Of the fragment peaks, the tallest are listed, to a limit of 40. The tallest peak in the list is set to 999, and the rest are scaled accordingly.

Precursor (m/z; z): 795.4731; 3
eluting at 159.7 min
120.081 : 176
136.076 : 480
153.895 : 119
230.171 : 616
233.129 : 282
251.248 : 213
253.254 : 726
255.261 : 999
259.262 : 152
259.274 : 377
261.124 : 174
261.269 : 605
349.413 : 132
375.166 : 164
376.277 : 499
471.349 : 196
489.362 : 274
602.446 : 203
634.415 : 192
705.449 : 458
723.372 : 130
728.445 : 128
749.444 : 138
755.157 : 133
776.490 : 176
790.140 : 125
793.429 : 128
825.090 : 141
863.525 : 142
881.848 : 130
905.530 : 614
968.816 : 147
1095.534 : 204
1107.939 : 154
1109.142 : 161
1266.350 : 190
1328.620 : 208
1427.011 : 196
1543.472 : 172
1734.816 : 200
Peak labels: 376.277 = y1 +K(tmt), 489.362 = y2 +I, 602.446 = y3 +L, 471.349 = b2 +K(tmt)L, 634.415 = b3 +Y, 705.449 = b4 +A, 776.490 = b5 +A, 905.530 = b6 +E, 375.166 = int PYN, 120.081 = imm F, 136.076 = imm Y, 230.171 = tag ion
Rank 1: K(tmt)LYAAEPYNLFSGVLIK(tmt) (95%)
Chemical formula: C109[13C]8H184N22[15N]2O28 | Monoisotopic mass: 2383.3921 Da | Precursor error: +2.3 ppm | Intensity explained: 38% | Bond coverage: 8 of 16 | Precursor neutral mass: 2383.397 Da | Residues the ladder does not order: K1-L2, P7-V14

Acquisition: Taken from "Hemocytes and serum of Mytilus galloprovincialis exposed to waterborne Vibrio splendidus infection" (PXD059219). Sample from Mytilus galloprovincialis. The enzyme used for digestion was trypsin. Recorded on LTQ Orbitrap Elite.